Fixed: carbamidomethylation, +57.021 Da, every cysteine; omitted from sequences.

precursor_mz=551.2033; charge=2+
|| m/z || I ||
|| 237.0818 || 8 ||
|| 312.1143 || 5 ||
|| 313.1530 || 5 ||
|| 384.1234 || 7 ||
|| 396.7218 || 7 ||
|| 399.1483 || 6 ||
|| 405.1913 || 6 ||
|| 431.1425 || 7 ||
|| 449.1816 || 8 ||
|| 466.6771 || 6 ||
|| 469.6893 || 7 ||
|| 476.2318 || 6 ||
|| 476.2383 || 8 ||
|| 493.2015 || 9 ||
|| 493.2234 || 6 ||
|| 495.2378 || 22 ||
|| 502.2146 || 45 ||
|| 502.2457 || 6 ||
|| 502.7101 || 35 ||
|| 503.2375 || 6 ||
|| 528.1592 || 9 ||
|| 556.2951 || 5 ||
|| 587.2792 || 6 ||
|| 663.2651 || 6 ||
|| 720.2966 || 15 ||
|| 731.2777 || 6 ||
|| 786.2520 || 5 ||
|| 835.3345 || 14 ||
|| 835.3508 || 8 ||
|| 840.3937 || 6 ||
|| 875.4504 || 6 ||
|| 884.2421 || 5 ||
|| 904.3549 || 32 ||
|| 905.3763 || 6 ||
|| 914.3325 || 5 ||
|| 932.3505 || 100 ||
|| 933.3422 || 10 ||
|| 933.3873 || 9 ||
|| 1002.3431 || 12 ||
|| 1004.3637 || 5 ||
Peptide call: VS[+79.9663]DDEAEEK
Certainty: firm
Not ruled out: none in contention
Elemental formula: C40H65N10O24P; Calculated monoisotopic mass: 1100.3911 Da; Share of listed intensity explained: 30%; Bonds covered: 5 of 8; Source protein: Heat shock protein HSP 90-alpha (HSP90AA1, P07900); Location: 230-238; Peptide ends: one end was not made by the enzyme; Order not fixed by the main ion series: D4-E5, E7-K9
Peak assignments: [(502.2146, "precursor-H3PO4²⁺"), (904.3549, "y8-H3PO4"), (720.2966, "y6"), (835.3345, "y7"), (1002.3431, "y8"), (476.2383, "y4"), (431.1425, "internal DDEA"), (399.1483, "b4-H3PO4"), (405.1913, "y3")]

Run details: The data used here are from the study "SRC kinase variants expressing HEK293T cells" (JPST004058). Sample from Homo sapiens. Recorded for this sample: strain: HEK293T; material: cell lysate; extract: TiO2 phosphopeptide enrichment. The proteins underwent trypsin digestion.